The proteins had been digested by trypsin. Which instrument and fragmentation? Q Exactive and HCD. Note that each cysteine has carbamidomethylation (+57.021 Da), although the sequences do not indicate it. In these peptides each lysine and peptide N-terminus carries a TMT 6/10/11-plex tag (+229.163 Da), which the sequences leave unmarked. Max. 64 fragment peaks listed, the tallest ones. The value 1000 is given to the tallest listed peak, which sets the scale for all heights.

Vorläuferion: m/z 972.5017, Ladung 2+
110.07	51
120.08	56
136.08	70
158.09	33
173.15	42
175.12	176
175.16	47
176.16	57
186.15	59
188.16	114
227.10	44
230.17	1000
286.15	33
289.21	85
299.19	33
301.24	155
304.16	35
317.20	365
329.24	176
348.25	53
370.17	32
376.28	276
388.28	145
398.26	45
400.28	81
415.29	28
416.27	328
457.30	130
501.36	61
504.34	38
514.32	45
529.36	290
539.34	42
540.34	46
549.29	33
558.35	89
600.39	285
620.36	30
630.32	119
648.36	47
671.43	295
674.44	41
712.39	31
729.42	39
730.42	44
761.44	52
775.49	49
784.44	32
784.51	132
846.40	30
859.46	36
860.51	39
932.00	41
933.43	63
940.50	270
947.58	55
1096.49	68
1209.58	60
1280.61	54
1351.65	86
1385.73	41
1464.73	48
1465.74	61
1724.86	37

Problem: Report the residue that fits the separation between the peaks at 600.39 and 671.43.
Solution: The step is 71.04; alanine (A) has residue mass 71.04 and matches it.

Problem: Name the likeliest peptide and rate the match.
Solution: SVLAALYSSEGSVM[+15.9949]ER
ID confidence: secure

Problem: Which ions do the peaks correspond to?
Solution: 175.12 y1, 304.16 y2, 317.20 b1, 416.27 b2, 529.36 b3, 600.39 b4, 671.43 b5, 784.51 b6, 947.58 b7, 158.09 y1-NH3, 286.15 y2-H2O, 630.32 y6-CH4SO, 846.40 y8-CH4SO, 933.43 y9-CH4SO, 1096.49 y10-CH4SO, 1209.58 y11-CH4SO, 1280.61 y12-CH4SO, 1351.65 y13-CH4SO, 1464.73 y14-CH4SO, 398.26 b2-H2O, 289.21 a1, 388.28 a2, 501.36 a3, 940.50 parent-CH4SO++, 136.08 immonium Y, 230.17 whole tag, 1465.74 y14-CH4SO 13C

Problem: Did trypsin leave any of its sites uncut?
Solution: No.

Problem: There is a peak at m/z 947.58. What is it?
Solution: Peak at m/z 947.58, assigned b7: the first 7 residues (SVLAALY), charge 1+.